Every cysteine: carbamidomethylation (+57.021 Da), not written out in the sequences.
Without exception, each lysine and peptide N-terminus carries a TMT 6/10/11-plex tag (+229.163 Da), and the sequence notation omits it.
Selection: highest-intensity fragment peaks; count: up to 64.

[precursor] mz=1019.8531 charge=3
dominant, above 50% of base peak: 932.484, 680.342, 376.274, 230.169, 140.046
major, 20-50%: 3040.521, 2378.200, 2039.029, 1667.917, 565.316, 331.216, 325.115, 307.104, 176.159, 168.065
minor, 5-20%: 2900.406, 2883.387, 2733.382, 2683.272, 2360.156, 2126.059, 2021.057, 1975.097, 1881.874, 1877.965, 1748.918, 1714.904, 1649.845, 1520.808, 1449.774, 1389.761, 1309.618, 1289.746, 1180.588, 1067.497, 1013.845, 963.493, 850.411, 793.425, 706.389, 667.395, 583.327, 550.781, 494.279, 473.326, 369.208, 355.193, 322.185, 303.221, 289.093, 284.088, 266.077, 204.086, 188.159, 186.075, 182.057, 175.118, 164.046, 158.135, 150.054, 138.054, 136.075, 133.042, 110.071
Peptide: TYAN(deam)LCNLEVEACKPENTDK
Confidence: very strong
Modified residues: deamidation on N4; Formula: C122[13C]12H216N29[15N]3O44S2; Calculated monoisotopic mass: 3056.5403 Da; Error: -0.9 ppm; Matched intensity: 48%; Bond coverage: 15 of 19; Source protein: Kazal-like domain-containing protein (NEMVEDRAFT_v1g113651, A7SCV8); Position in protein: 81-100; Organism: Nematostella vectensis; Precursor neutral mass: 3056.537 Da
Fragment matches:
376.274: y(1)
706.389: y(4)
932.484: y(6)
1289.746: y(7)
1449.774: y(8)
1520.808: y(9)
1649.845: y(10)
1748.918: y(11)
1877.965: y(12)
2378.200: y(16)
331.216: b(1)
494.279: b(2)
565.316: b(3)
680.342: b(4)
793.425: b(5)
1067.497: b(7)
1180.588: b(8)
1309.618: b(9)
2126.059: b(14)
303.221: a(1)
1013.845: precursor-H2O+++
133.042: C(cam) immonium
136.075: Y immonium
230.169: cleaved tag

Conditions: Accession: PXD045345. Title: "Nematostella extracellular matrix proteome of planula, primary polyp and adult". Organism: Nematostella vectensis. Sample conditions: material: decellularized mesoglea (extracellular matrix). Peptides were produced with trypsin as the protease. Tandem mass spectra were obtained on Q Exactive.